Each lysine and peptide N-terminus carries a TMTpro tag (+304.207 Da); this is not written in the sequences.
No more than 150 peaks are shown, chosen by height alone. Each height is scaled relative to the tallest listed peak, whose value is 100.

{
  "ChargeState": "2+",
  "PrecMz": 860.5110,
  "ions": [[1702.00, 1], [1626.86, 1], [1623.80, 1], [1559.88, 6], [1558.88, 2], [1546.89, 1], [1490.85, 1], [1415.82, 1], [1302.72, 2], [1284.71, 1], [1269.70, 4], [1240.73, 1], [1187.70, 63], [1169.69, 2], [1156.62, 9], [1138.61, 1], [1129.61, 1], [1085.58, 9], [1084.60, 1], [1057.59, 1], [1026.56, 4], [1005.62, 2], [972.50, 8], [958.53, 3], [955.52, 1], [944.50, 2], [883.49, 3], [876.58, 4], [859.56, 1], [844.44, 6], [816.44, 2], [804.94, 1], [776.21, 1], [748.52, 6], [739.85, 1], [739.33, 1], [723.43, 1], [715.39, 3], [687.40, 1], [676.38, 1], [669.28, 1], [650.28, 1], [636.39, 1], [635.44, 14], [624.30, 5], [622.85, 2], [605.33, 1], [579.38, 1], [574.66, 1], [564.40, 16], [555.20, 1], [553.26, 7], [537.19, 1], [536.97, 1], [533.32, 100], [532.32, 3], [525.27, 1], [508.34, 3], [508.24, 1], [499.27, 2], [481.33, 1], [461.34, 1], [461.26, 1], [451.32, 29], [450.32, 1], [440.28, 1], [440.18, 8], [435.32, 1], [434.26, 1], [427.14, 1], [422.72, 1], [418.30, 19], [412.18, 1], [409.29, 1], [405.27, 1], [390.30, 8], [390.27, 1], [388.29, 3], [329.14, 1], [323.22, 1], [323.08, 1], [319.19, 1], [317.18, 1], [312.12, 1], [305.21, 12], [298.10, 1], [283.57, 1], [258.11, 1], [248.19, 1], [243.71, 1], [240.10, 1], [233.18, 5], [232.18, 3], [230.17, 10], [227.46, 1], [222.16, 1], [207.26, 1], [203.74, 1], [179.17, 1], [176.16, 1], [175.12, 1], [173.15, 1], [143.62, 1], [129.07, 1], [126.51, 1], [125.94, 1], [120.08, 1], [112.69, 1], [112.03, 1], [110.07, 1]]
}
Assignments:
451.32,y1 +K
564.40,y2 +L
635.44,y3 +A
748.52,y4 +L
876.58,y5 +Q
1005.62,y6 +E
1187.70,y8 +E[Dehydrated]A
1302.72,y9 +D
418.30,b1 +L
533.32,b2 +D
715.39,b4 +E[Dehydrated]A
844.44,b5 +E
972.50,b6 +Q
1085.58,b7 +L
1156.62,b8 +A
1269.70,b9 +L
1169.69,y8-H2O
1284.71,y9-H2O
1138.61,b8-H2O
390.30,a1
687.40,a4
816.44,a5
944.50,a6
1057.59,a7
240.10,int EQ-H2O
258.11,int EQ
298.10,int DE[Dehydrated]A
312.12,int E[Dehydrated]AE
329.14,int AEQ
427.14,int DE[Dehydrated]AE
440.18,int E[Dehydrated]AEQ
305.21,cleaved tag
Candidates, best first: {"LDE[Dehydrated]AEQLALK": "possible, 45%", "LDE[Dehydrated]AEQIALK": "possible, 45%"}
Neutral mass: 1719.007 Da

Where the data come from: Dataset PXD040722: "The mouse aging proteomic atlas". Sample origin: Mus musculus. Experimental condition: strain: C57BL/6J; genotype: wild type; mixed in run: ages 6, 15, 24 and 30 months. Digestion of the proteins employed trypsin. Spectrometer: Orbitrap Fusion Lumos.